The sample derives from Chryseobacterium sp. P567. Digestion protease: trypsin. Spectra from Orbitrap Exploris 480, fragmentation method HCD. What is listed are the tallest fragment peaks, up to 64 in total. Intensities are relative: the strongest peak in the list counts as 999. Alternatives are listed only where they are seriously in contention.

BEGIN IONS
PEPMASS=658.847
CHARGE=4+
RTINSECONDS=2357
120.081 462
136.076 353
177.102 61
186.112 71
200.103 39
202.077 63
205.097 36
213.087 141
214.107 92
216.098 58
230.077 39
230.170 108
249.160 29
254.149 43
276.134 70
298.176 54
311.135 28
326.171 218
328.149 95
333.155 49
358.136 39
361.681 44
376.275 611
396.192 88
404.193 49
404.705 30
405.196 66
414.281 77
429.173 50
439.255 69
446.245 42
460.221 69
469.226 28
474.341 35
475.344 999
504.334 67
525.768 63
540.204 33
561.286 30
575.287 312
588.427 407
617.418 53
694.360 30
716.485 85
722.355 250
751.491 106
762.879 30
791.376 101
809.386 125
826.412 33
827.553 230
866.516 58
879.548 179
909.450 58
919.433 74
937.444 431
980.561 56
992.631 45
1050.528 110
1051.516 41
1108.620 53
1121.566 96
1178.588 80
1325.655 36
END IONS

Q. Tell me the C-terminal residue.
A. Residue: lysine (K).

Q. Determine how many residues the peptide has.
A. It contains 20 residues.

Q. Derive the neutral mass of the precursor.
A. That works out to 2631.359 Da: (m/z − 1.00728) × 4.

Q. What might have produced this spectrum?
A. (+229.16)-SEEFSQLAGFQAGANDYIVK(+229.16)
ID confidence: 99%
Could also be: none in contention

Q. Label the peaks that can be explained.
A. 120.08 immonium F, 136.08 immonium Y, 177.10 internal GF-CO, 200.10 internal QA, 205.10 internal GF, 216.10 internal SQ, 230.08 internal ND, 230.17 cleaved tag, 276.13 internal FQ, 333.16 internal GFQ, 358.14 internal GAND, 376.28 y1, 404.19 internal AGFQ, 446.25 b2, 475.34 y2, 575.29 b3, 588.43 y3, 694.36 a4, 722.36 b4, 751.49 y4, 791.38 b5-H2O, 809.39 b5, 866.52 y5, 909.45 a6, 919.43 b6-H2O, 937.44 b6, 980.56 y6, 1050.53 b7, 1108.62 y8, 1121.57 b8, 1178.59 b9, 1325.66 b10

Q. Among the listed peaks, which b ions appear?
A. b2, b3, b4, b5, b6, b7, b8, b9 and b10.

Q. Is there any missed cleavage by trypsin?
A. No, none.

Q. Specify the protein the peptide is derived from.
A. Phosphate regulon transcriptional regulatory protein PhoB (EG352_09595, A0A1Z3W3E8, Chryseobacterium indologenes), residues 86 to 105; number of other genes with the same peptide: 2.

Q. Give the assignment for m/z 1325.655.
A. m/z 1325.655 is labelled b10, which refers to the first 10 residues (SEEFSQLAGF), charge 1+.